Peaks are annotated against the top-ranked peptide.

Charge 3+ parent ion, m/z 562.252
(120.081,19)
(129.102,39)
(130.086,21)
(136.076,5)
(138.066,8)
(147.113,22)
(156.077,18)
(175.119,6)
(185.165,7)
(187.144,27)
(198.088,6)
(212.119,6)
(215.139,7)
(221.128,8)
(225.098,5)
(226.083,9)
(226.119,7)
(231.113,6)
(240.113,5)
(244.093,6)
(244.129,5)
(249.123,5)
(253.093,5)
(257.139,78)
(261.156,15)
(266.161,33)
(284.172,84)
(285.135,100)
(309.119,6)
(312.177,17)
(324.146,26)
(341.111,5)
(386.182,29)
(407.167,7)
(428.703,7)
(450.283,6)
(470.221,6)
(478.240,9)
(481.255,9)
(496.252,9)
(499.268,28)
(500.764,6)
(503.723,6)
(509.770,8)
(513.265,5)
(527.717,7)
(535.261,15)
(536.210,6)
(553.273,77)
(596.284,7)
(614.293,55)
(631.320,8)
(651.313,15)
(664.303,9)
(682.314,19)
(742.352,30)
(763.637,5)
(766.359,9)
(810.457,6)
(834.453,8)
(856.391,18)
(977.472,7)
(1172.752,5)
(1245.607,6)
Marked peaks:
mz,ion
147.113,y1
284.172,y2
496.252,y4
553.273,y5
682.314,y6
285.135,b2
386.182,b3
499.268,b4
614.293,b5
742.352,b6
856.391,b7
428.703,b7 2+
129.102,y1-H2O
130.086,y1-NH3
266.161,y2-H2O
478.240,y4-H2O
240.113,y4-NH3 2+
535.261,y5-H2O
664.303,y6-H2O
527.717,y9-NH3 2+
481.255,b4-H2O
596.284,b5-H2O
257.139,a2
187.144,int(TL-CO)
215.139,int(TL)
221.128,int(FT-CO)
225.098,int(DH-CO)
231.113,int(FT-H2O)
244.093,int(DQ)
249.123,int(FT)
253.093,int(DH)
407.167,int(GPDH)
120.081,immonium F
Sequence: HFTLDQNM[Oxidation]EGPDHK
Confidence: 0.99
Monoisotopic mass: 1683.7311 Da | Intensity explained: 76% | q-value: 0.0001 | Precursor neutral mass: 1683.734 Da

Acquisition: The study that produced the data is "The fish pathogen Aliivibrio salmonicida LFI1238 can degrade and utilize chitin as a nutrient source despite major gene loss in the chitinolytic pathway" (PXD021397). Derived from Aliivibrio salmonicida LFI1238. The sample: strain: LFI1238; medium: minimal medium with 1% beta-chitin as sole carbon source; time: mid-exponential phase. The protease used was trypsin. Acquisition details: instrument Q Exactive, fragmentation HCD.